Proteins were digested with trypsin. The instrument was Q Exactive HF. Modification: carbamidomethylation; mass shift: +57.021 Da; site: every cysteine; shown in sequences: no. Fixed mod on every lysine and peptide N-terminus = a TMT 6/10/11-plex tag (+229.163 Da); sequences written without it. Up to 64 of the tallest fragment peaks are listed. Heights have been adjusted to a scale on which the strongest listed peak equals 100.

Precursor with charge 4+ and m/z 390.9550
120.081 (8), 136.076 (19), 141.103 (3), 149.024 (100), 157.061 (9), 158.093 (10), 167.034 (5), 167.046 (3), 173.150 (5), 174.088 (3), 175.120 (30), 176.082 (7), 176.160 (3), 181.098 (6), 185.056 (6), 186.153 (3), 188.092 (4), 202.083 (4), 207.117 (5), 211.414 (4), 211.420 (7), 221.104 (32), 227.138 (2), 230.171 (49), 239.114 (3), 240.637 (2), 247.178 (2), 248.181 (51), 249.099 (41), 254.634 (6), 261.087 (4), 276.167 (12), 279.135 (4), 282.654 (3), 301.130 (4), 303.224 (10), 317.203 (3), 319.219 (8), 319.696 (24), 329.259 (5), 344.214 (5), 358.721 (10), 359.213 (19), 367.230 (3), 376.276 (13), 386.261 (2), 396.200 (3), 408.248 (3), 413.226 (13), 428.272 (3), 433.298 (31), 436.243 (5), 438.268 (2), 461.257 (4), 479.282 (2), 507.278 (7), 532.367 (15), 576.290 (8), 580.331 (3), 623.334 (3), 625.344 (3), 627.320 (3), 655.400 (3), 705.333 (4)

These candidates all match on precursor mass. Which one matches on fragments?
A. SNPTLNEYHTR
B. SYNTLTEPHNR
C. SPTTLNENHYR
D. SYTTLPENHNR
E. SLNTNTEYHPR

Answer: A (SNPTLNEYHTR). Matches (b and y ions) = 7 for A, 2 for B, 2 for C, 2 for D and 2 for E.

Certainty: 0.99
Annotated peaks: imm. Y 136.076, y1-17 158.093, y1 175.120, y3^2+ 207.117, tag ion 230.171, y2 276.167, b1 317.203, y3-17 396.200, y3 413.226, y4 576.290, y5 705.333